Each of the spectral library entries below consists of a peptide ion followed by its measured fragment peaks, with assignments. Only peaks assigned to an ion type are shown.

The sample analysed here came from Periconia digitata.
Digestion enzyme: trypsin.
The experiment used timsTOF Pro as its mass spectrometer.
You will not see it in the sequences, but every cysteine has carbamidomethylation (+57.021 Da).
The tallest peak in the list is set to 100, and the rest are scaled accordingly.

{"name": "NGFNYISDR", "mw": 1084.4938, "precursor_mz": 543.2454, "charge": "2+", "masses": [291.142, 319.135, 327.160, 377.173, 415.172, 425.176, 433.177, 490.258, 579.211, 653.319, 749.363, 750.343, 767.361, 778.332, 914.432, 954.435, 971.455], "heights": [5, 8, 2, 27, 4, 5, 8, 27, 6, 47, 6, 11, 100, 8, 21, 3, 34], "ann": ["a3", "b3", "y5(2+)", "y3", "b4-H2O", "int. FNY", "b4", "y4", "b5-NH3", "y5", "y6-H2O", "y6-NH3", "y6", "b7-H2O", "y7", "y8-NH3", "y8"]}
Assignment confidence: 99%

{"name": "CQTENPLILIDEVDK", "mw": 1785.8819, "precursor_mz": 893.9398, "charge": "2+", "masses": [390.138, 605.281, 633.229, 718.359, 814.429, 831.439, 843.372, 944.531, 1057.595, 1154.660, 1155.663, 1268.694, 1786.875], "heights": [4, 5, 6, 12, 2, 7, 4, 3, 2, 2, 3, 3, 100], "ann": ["b3", "y5", "b5", "y6", "y7-NH3", "y7", "b7", "y8", "y9", "y10", "y10+i", "y11", "precursor"]}
Assignment confidence: 99%